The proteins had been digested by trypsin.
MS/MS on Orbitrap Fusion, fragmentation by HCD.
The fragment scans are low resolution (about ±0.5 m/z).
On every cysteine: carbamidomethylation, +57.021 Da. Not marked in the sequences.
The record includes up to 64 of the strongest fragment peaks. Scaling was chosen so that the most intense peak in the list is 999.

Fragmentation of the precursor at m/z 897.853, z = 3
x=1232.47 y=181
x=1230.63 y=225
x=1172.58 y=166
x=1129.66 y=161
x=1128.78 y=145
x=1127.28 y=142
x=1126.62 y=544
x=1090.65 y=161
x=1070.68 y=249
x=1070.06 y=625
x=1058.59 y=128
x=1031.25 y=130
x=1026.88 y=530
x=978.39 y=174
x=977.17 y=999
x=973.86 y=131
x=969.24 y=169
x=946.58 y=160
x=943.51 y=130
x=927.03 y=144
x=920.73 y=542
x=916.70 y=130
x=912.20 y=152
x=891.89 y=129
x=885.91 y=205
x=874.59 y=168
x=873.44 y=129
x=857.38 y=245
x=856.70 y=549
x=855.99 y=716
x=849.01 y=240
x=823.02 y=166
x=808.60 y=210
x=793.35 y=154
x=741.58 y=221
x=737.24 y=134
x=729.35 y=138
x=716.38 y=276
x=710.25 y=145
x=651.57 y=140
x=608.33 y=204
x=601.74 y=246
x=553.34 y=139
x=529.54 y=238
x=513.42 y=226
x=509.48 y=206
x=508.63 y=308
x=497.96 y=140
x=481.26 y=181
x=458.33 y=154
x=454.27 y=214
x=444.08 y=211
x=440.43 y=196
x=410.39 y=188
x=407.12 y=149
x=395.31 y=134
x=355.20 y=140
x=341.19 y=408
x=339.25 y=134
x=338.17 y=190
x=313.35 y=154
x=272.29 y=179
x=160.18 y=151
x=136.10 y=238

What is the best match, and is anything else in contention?
VALGVLSVLEPAQLATAIATGDKGAVAR, very high

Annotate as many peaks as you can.
y7	716.38
y9	874.59
y11	1058.59
y12	1129.66
y13	1230.63
y14²⁺	651.57
y18²⁺	855.99
y19²⁺	920.73
y20²⁺	977.17
y21²⁺	1026.88
y22²⁺	1070.06
y23²⁺	1126.62
b4	341.19
b5	440.43
b6	553.34
y9-NH3	857.38
b17-H2O²⁺	808.60
parent-H2O³⁺	891.89

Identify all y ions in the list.
y7, y9, y11, y12, y13, y14, y18, y19, y20, y21, y22 and y23.

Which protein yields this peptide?
Holliday junction branch migration complex subunit RuvA (ruvA, A9W1B3), residues 85 to 112.

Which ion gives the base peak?
The ion at m/z 977.17 is y20²⁺, corresponding to the last 20 residues (LEPAQLATAIATGDKGAVAR), charge 2+.

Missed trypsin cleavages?
1: after K23.